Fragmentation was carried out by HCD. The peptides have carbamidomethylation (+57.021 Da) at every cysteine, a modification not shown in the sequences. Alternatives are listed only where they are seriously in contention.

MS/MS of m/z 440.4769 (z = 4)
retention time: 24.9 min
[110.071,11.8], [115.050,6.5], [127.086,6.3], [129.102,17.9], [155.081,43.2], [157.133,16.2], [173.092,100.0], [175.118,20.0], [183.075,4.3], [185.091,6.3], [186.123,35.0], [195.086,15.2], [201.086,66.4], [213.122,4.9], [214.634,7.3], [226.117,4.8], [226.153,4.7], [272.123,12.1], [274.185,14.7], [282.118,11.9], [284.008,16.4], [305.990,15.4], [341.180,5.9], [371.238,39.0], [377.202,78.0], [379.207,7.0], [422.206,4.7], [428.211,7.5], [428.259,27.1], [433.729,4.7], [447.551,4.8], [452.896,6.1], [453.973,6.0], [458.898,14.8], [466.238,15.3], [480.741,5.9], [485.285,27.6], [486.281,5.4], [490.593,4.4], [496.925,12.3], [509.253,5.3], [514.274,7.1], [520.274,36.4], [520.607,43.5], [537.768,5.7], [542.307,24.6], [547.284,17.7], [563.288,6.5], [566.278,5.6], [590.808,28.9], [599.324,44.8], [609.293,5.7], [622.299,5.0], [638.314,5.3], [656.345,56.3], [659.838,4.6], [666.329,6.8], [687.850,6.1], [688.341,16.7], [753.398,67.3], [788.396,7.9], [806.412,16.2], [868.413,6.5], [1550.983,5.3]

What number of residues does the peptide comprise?
Residue count: 19.

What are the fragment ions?
175.118 y1 +R | 274.185 y2 +V | 371.238 y3 +P | 186.123 y3++ | 428.259 y4 +G | 214.634 y4++ | 485.285 y5 +G | 542.307 y6 +G | 599.324 y7 +G | 656.345 y8 +G | 753.398 y9 +P | 377.202 y9++ | 868.413 y10 +D | 547.284 y12++ +PK | 590.808 y13++ +S | 687.850 y15++ +GH | 458.898 y15+++ | 520.274 y17+++ +AL | 563.288 y18+++ +E | 201.086 b2 +AE | 272.123 b3 +A | 666.329 b7 | 609.293 b13++ | 183.075 b2-H2O | 173.092 a2 | 115.050 int(GG) | 127.086 int(PG-CO) | 155.081 int(PG) | 185.091 int(SP) | 195.086 int(GH) | 226.153 int(PK) | 282.118 int(GHS) | 341.180 int(PKD) | 379.207 int(ALGH) | 428.211 int(SPKD) | 110.071 H immonium | 520.607 y17+++ M+1

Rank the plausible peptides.
AEALGHSPKDPGGGGGPVR, probability 99%

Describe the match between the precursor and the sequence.
The theoretical m/z is 440.4775, which gives an error of -1.4 ppm.

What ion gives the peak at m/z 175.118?
Ion: y1. m/z: 175.118. Corresponds to the last residue (R), charge 1+.

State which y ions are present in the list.
y1, y2, y3, y4, y5, y6, y7, y8, y9, y10, y12, y13, y15, y17 and y18.

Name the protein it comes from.
Interferon regulatory factor 2-binding protein 1 (IRF2BP1, Q8IU81), residues 430 to 448.